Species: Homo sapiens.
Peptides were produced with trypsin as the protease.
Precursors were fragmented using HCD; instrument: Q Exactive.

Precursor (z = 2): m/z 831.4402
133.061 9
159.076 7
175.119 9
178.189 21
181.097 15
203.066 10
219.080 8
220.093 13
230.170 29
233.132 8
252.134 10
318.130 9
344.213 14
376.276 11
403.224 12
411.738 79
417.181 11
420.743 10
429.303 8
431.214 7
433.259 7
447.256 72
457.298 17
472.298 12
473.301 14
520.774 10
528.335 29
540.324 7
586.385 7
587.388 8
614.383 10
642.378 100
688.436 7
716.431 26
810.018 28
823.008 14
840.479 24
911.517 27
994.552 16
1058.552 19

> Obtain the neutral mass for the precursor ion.
From (m/z − 1.00728) × 2 we get 1660.866 Da.

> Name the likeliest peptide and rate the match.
{"[TMT6plex]-NIANPTAM[Oxidation]LLSASN": "99%"}

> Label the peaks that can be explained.
mz,ion
133.061,y1
203.066,y2-NH3
220.093,y2
230.170,intact tag
344.213,b1
417.181,int PTAM[Oxidation]
429.303,a2
457.298,b2
528.335,b3
614.383,a4
642.378,b4
840.479,b6
911.517,b7
994.552,b8-CH4SO
1058.552,b8

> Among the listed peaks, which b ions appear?
b1, b2, b3, b4, b6, b7 and b8.

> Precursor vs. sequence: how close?
Theory gives m/z 831.4401; the error is then +0.1 ppm.